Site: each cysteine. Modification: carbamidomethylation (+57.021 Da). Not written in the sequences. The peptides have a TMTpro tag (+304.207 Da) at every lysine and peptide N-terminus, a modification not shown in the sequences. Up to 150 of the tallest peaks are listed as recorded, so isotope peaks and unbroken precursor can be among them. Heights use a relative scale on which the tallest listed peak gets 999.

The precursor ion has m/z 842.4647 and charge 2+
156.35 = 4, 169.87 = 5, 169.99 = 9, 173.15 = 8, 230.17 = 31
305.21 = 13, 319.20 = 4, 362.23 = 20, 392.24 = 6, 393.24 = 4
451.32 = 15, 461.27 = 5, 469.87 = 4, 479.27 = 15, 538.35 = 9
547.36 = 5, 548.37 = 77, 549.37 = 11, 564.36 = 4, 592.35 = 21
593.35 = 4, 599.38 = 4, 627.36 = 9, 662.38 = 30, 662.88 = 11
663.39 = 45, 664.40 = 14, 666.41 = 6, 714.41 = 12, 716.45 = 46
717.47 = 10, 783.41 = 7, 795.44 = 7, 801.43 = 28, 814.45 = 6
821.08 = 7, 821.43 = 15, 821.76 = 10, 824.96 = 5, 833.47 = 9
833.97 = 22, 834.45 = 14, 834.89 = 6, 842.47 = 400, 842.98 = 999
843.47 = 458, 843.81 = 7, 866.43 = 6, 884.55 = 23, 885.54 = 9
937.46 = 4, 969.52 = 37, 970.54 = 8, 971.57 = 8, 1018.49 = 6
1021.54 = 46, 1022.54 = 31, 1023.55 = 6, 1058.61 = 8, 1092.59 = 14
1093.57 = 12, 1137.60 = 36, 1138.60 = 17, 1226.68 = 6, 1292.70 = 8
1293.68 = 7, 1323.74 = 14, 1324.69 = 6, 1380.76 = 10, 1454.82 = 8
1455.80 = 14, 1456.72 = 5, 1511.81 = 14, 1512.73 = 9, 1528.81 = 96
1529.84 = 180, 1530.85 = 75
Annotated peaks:
b(1)	392.24
y(1)	451.32
b(2)-H2O	461.27
b(2)	479.27
y(2)	538.35
a(3)	564.36
b(3)	592.35
b(3) iso1	593.35
b(4)	663.39
y(3)	666.41
y(4)	795.44
parent-H2O²⁺	833.47
parent-NH3²⁺	833.97
parent²⁺	842.47
y(6)	1021.54
y(7)	1092.59
y(9)	1292.70
Proposed sequence: SSIAPEEQSK
Confidence: 0.99
Modifications: only the fixed ones
Formula: C60[13C]14H124N14[15N]4O25
Mass error: -11.1 ppm
Explained intensity: 20%
Cleavages seen: 8 of 9
Source protein: Protein lin-28 homolog B (LIN28B, Q6ZN17)
Protein positions: 230-239
Neutral mass: 1682.915 Da
Residues the ladder does not order: P5-E6
Probably co-isolated: GPPASSPAPAPK, 2+, precursor 842.99. Ions: y(2) 548.37, b(5) 714.41, y(4) 716.45, y(6) 884.55, b(8) 969.52, y(7) 971.57, y(8) 1058.61

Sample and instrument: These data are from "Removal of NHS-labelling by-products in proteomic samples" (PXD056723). The study's record names Homo sapiens and Bos taurus. Digested with trypsin. Precursors were fragmented using HCD; instrument: Orbitrap Ascend.